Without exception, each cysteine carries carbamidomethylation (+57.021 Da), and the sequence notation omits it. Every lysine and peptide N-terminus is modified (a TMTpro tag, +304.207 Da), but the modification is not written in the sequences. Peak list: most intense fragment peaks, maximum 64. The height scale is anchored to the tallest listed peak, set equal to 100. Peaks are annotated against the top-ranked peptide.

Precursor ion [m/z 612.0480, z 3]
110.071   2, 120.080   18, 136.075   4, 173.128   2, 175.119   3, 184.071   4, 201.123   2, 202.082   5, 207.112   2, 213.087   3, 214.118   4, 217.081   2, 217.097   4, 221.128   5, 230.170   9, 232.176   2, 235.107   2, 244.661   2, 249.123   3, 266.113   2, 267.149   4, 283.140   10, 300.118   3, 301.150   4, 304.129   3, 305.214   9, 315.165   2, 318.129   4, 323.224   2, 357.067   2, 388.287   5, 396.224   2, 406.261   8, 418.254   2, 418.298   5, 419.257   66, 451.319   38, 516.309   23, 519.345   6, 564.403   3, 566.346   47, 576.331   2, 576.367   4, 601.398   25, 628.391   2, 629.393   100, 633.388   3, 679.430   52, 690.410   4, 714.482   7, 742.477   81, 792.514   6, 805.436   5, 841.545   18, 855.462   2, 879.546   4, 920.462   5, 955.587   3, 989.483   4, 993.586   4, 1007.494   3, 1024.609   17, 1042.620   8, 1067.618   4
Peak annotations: int. SI-28 at 173.13 | int. NS-18 at 184.07 | int. SI at 201.12 | int. NS at 202.08 | int. VN at 214.12 | int. VNS-18 at 283.14 | int. VNS at 301.15 | whole tag at 305.21 | int. NSI at 315.17 | b1 at 419.26 | y1 at 451.32 | b2 at 516.31 | y2 at 566.35 | a3 at 601.40 | b3 at 629.39 | y3 at 679.43 | a4 at 714.48 | b4 at 742.48 | y4 at 792.51 | b5 at 841.55 | y5 at 879.55 | b6 at 955.59 | y6 at 993.59 | b7-18 at 1024.61 | b7 at 1042.62
First choice: NPLIVNSIIDK [0.99]
PTMs: only the fixed ones; Formula: C71[13C]14H146N16[15N]4O23; Monoisotopic mass: 1833.1221 Da; Matched intensity: 79%; Bond coverage: 10 of 10; Protein match: Dimethyladenosine transferase (Dimt1, Q9D0D4); Position in protein: 41-51

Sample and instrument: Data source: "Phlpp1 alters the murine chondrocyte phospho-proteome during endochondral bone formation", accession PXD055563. The sample was obtained from Mus musculus. Conditions of this sample: material: chondrocytes; extract: total protein (unenriched); fraction: 04. The sample was digested using trypsin. Analysis was carried out on Orbitrap Fusion Lumos.